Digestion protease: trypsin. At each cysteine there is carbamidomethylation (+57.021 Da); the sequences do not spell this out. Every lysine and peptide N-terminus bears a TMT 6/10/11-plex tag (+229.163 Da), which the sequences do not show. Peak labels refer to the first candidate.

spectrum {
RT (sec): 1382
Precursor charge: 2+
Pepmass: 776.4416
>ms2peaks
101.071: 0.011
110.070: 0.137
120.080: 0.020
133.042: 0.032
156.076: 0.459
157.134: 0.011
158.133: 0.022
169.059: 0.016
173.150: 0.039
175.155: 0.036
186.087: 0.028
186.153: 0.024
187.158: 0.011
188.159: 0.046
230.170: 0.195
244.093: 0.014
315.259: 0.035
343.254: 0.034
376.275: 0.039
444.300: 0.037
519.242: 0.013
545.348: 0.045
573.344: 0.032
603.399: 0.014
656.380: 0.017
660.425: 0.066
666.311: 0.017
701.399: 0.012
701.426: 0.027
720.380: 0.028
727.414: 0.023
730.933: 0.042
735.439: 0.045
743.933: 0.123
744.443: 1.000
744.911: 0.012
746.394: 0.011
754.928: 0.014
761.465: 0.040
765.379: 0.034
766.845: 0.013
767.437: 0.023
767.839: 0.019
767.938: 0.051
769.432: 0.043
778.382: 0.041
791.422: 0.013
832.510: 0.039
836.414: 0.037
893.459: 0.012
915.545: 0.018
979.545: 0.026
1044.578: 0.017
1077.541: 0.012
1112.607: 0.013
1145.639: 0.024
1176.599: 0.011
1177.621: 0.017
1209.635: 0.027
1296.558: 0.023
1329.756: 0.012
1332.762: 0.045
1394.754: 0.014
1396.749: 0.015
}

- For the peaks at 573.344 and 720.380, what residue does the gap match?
  Here the gap is 147.036, a match for methionine (M) with oxidation with its residue mass of 147.035.

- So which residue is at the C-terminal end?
  It is lysine (K).

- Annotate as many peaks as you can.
  m/z 101.071: Imm-Q
m/z 186.087: internal GQ
m/z 230.170: cleaved tag
m/z 315.259: a1
m/z 343.254: b1
m/z 376.275: y1
m/z 444.300: b2
m/z 545.348: a3
m/z 573.344: b3
m/z 603.399: y3
m/z 656.380: b4-CH4SO
m/z 660.425: y4
m/z 720.380: b4
m/z 727.414: b5-CH4SO
m/z 744.443: y5-NH3
m/z 761.465: y5
m/z 767.437: p-H2O(2+)
m/z 767.938: p-NH3(2+)
m/z 791.422: b5
m/z 832.510: y6
m/z 915.545: y7-CH4SO
m/z 979.545: y7
m/z 1077.541: b8
m/z 1112.607: b9-CH4SO
m/z 1145.639: y9-CH4SO
m/z 1176.599: b9
m/z 1209.635: y9

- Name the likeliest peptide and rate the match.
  {"ITEM(+15.99)ATGQVK": "almost certain"}

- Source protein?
  Uncharacterized protein (HaLaN_03157, A0A699YMU5, Haematococcus lacustris), residues 23 to 32.

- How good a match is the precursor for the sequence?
  Calc. m/z 776.4445, error -3.7 ppm.

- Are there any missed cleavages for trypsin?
  Missed cleavages: none.